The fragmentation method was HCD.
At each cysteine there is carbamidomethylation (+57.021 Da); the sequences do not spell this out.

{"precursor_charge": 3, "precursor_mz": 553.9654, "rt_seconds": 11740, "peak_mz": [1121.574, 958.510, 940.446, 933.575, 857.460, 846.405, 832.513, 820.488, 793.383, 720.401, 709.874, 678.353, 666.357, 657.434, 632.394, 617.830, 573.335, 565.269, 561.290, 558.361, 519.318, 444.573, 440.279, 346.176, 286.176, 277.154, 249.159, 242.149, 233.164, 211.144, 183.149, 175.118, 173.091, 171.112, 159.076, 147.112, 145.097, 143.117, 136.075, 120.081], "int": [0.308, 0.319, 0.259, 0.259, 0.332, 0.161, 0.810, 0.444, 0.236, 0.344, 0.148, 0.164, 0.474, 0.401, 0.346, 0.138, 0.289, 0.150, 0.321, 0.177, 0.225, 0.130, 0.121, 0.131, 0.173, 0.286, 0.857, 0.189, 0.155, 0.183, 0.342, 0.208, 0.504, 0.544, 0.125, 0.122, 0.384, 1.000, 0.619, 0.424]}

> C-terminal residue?
It is arginine (R).

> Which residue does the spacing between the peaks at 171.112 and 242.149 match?
Observed difference: 71.037. Matching residue: alanine (A). Residue mass: 71.037.

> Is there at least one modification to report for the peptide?
The answer is no.

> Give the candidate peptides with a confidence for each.
#1 GLASPIYTHFTSPIR - high, 99%

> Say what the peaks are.
120.081 -> F immonium; 136.075 -> Y immonium; 143.117 -> a2; 159.076 -> int AS; 171.112 -> b2; 175.118 -> y1; 183.149 -> int PI-CO; 211.144 -> int PI; 242.149 -> b3; 249.159 -> int IY-CO; 277.154 -> int IY; 561.290 -> y9^2+; 573.335 -> y5; 617.830 -> y10^2+; 666.357 -> y11^2+; 709.874 -> y12^2+; 720.401 -> y6; 857.460 -> y7; 958.510 -> y8; 1121.574 -> y9

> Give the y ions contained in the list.
y1, y5, y6, y7, y8, y9, y10, y11 and y12.